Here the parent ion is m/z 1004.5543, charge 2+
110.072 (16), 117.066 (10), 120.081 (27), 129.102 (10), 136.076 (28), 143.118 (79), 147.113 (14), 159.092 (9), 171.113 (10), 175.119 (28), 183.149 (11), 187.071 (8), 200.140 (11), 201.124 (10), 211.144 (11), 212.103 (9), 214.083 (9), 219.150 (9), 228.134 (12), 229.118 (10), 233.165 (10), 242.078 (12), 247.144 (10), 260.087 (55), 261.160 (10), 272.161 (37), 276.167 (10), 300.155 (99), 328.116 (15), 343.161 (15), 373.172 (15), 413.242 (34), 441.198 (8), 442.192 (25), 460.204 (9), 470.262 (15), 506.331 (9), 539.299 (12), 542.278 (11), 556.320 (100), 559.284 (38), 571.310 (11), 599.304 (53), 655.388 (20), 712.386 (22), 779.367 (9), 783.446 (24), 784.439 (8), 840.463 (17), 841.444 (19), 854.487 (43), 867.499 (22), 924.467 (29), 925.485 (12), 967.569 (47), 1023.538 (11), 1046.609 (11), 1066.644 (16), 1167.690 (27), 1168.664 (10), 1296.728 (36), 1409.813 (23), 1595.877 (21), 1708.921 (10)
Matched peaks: 175.119 [y1 +R], 556.320 [y5], 655.388 [y6 +V], 783.446 [y7 +Q], 854.487 [y8 +A], 967.569 [y9 +L], 1066.644 [y10 +V], 1167.690 [y11 +T], 1296.728 [y12 +E], 1409.813 [y13 +I], 1595.877 [y15 +GE], 171.113 [b1 +(cam)-I], 300.155 [b2 +E], 413.242 [b3 +L], 470.262 [b4 +G], 599.304 [b5 +E], 712.386 [b6 +I], 539.299 [y5-NH3], 924.467 [b8-H2O], 1023.538 [b9-H2O], 143.118 [a1], 272.161 [a2], 571.310 [a5], 187.071 [GE internal], 200.140 [QV-CO internal], 201.124 [TV internal], 228.134 [QV internal]
Plausible peptides: {"(cam)-IELGEIETVLAQVPGVQR": "90%"}
Mods: carbamidomethylation on the N-terminus; Mass error: -3.0 ppm; Cleavages seen: 14 of 17; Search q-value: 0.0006; Order taken from the database: P14-Q17

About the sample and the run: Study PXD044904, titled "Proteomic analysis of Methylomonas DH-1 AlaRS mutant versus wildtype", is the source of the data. Species sampled: Methylomonas sp. Conditions of this sample: strain: DH-1; material: cells; medium: nitrate mineral salts medium with 20% methane. The protein sample was treated with trypsin for digestion. Instrument and fragmentation method: Q Exactive Plus, HCD.